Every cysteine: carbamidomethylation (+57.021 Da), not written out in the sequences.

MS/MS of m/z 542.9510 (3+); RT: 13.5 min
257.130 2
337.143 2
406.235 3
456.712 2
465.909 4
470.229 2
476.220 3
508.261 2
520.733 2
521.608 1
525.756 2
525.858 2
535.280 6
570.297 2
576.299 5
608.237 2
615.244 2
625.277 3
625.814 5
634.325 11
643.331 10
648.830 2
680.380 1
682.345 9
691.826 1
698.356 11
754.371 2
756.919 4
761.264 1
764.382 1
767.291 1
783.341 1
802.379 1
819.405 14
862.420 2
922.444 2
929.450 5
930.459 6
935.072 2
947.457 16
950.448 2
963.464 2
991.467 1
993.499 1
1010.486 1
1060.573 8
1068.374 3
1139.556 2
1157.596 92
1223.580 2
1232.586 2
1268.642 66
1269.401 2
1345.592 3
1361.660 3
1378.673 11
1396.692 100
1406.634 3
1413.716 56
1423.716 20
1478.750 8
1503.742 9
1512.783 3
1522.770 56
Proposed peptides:
1) NVQQPIQHFETSAK | high
Share of listed intensity explained: 67% | Cleavages seen: 9 of 13 | Precursor neutral mass: 1625.831 Da
Annotated peaks: {"406.235": "y4", "535.280": "y5", "682.345": "y6", "819.405": "y7", "947.457": "y8", "1157.596": "y10", "643.331": "y11++", "1413.716": "y12", "1512.783": "y13", "470.229": "b4", "680.380": "b6", "802.379": "y7-NH3", "929.450": "y8-H2O", "570.297": "y10-H2O++", "1268.642": "y11-NH3", "634.325": "y11-H2O++", "1396.692": "y12-NH3", "698.356": "y12-H2O++"}

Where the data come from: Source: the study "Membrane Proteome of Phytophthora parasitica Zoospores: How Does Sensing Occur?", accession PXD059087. organism=Phytophthora nicotianae. Conditions of this sample: material: zoospore flagella membrane fraction; time: zoospore stage; medium: V8 liquid medium, then 2% water agar for 7 days, zoospores released in water; extract: membrane-enriched (Mem-PER), SDS-PAGE gel band in-gel tryptic digest. The enzyme used for digestion was trypsin. Measured on timsTOF Pro.